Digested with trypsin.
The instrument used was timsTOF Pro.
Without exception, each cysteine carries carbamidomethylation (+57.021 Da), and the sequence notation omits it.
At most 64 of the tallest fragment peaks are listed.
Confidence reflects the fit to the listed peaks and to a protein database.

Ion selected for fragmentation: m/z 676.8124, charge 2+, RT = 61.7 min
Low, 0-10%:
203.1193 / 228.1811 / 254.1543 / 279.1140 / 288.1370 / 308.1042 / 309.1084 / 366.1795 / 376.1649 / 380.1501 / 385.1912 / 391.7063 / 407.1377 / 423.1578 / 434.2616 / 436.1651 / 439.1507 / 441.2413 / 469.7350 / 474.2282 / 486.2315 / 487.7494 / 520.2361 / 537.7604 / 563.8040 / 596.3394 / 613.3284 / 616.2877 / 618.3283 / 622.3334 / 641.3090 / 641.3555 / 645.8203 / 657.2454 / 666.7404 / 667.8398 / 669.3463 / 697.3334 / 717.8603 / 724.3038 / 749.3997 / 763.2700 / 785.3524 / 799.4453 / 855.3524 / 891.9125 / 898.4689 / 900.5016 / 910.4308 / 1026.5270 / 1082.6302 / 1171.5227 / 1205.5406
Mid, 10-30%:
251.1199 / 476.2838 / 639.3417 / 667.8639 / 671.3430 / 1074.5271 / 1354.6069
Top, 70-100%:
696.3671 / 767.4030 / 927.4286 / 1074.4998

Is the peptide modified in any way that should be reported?
None to report.

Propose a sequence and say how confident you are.
FMFCAGYSTIR, probability 0.99

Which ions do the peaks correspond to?
251.1199 (a2), 279.1140 (b2), 308.1042 (internal FC), 436.1651 (internal FCAG), 476.2838 (y4), 537.7604 (y9²⁺), 639.3417 (y5), 657.2454 (b5), 696.3671 (y6), 749.3997 (y7-H2O), 767.4030 (y7), 927.4286 (y8), 1074.4998 (y9), 1205.5406 (y10)

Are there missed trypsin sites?
None were missed.

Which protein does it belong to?
Coagulation factor IX (f9b, A0A8C1JWZ6, Cyprinus carpio), residues 427 to 437 (shared; other genes: 1).

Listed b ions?
b2 and b5.

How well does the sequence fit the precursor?
theoretical_mz=676.8099; error=+3.6 ppm.